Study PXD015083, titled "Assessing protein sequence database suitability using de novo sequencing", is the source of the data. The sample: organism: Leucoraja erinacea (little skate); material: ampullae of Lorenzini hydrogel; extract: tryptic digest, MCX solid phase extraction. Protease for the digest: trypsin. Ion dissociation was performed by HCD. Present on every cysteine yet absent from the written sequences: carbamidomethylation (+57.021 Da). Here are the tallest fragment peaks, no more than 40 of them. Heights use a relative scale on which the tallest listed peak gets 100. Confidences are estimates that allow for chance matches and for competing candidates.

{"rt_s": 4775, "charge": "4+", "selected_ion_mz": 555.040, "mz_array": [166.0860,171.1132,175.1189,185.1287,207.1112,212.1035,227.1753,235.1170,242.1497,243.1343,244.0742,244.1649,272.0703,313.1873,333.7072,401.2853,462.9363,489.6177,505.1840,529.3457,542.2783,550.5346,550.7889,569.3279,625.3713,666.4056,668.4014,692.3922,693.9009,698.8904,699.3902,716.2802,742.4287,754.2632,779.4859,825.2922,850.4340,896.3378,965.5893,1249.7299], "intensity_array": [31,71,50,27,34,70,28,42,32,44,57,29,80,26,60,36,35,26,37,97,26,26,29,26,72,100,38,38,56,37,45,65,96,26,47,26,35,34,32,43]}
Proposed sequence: QCFSPNPHGVQSVLHQILR (99%)
Mods: only the fixed ones
Molecular formula: C97H153N31O27S
Calculated mass: 2216.1273 Da
Explained intensity: 63%
Bond coverage: 9 of 18
Residues whose order the peaks leave open: Q1-N6, G9-Q11, S12-V13
Ion assignments: 666.41 y5 | 529.35 y4 | 742.43 y13^2 | 272.07 b2-17 | 625.37 y11^2 | 212.10 PN internal | 716.28 b6-18 | 333.71 y5^2 | 693.90 y12^2 | 175.12 y1 | 779.49 y6 | 1249.73 y11 | 235.12 PH internal | 505.18 b4-18 | 401.29 y3 | 462.94 y12^3 | 965.59 y8 | 242.15 QI internal | 550.79 precursor-18^4 M+1 | 227.18 IL internal | 550.53 precursor-18^4